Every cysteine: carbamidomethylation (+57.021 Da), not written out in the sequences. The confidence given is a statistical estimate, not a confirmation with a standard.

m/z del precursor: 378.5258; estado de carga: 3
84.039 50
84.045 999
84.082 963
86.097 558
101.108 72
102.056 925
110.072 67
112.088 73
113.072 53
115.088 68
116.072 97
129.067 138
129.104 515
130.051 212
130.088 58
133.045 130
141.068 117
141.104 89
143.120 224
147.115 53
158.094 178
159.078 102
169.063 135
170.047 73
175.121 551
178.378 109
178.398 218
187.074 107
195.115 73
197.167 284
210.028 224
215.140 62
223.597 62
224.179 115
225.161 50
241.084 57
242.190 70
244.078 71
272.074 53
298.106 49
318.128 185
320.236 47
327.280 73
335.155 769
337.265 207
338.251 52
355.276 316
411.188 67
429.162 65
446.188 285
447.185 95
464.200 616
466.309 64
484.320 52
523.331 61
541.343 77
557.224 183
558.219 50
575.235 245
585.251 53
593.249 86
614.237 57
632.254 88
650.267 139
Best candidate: KLLEGEECR, near certain, 99%
Modified residues: only the fixed ones
Calculated mass: 1132.5547 Da
Mass error: +0.8 ppm
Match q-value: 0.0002
Residues whose order the peaks leave open: K1-L2
Fragment annotation: 84.045 -> E-H2O immonium; 84.082 -> K-NH3 immonium; 86.097 -> L/I immonium; 101.108 -> a1; 102.056 -> E immonium; 112.088 -> R-NH3 immonium; 133.045 -> C(cam) immonium; 158.094 -> y1-NH3; 159.078 -> int. EG-CO; 169.063 -> int. EG-H2O; 175.121 -> y1; 187.074 -> int. EG; 223.597 -> y3-H2O++; 224.179 -> b2-H2O; 225.161 -> b2-NH3; 242.190 -> b2; 318.128 -> y2-NH3; 327.280 -> a3; 335.155 -> y2; 337.265 -> b3-H2O; 338.251 -> b3-NH3; 355.276 -> b3; 446.188 -> y3-H2O; 464.200 -> y3; 466.309 -> b4-H2O; 484.320 -> b4; 523.331 -> b5-H2O; 541.343 -> b5; 575.235 -> y4-H2O; 593.249 -> y4; 632.254 -> y5-H2O; 650.267 -> y5

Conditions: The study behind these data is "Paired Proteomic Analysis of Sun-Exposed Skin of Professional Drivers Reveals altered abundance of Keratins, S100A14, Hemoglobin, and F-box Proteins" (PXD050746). This sample is of Homo sapiens origin. Experimental condition: material: facial skin (microdermabrasion sample). Enzymatic digestion was performed using trypsin. MS/MS on Orbitrap Fusion Lumos, fragmentation by HCD.